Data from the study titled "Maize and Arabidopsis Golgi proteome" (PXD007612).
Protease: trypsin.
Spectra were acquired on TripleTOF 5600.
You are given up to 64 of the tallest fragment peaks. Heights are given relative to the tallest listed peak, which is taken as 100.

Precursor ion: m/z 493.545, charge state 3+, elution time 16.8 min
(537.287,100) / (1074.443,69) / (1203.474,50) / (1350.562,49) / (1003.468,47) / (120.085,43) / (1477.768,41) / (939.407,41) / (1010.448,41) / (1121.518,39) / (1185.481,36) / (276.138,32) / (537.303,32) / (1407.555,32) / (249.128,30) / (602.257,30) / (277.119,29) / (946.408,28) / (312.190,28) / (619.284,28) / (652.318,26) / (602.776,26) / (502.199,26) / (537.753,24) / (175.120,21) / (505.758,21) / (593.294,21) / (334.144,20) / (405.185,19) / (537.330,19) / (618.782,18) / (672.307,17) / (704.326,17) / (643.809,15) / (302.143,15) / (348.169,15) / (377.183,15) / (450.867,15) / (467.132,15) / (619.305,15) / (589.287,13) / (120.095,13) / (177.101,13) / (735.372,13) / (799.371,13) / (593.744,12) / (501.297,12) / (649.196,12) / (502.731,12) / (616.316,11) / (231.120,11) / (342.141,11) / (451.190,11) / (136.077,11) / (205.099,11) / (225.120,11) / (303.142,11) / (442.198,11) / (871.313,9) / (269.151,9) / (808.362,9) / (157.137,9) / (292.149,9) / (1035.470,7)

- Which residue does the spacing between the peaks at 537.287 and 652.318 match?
  gap=115.031; residue=aspartate (D); residue mass=115.027

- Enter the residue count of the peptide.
  It has 13 residues.

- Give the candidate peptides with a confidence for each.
  AGFEAGM[Oxidation]M[Oxidation]DPQHR
Match confidence: very high

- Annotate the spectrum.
  y1 at 175.120 | y2 at 312.190 | y4 at 537.287 | y4^2+ at 269.151 | y5 at 652.318 | y6 at 799.371 | y7 at 946.408 | y8^2+ at 502.199 | y9 at 1074.443 | y10 at 1203.474 | y10^2+ at 602.257 | y11 at 1350.562 | y11^3+ at 450.867 | y12 at 1407.555 | y12^2+ at 704.326 | b3 at 276.138 | b4 at 405.185 | y8-64 at 939.407 | y9-64 at 1010.448 | y10-18 at 1185.481 | y10-17^2+ at 593.744 | y12-64^2+ at 672.307 | a4 at 377.183 | internal GFE at 334.144 | internal GM[Oxidation]M[Oxidation]D at 467.132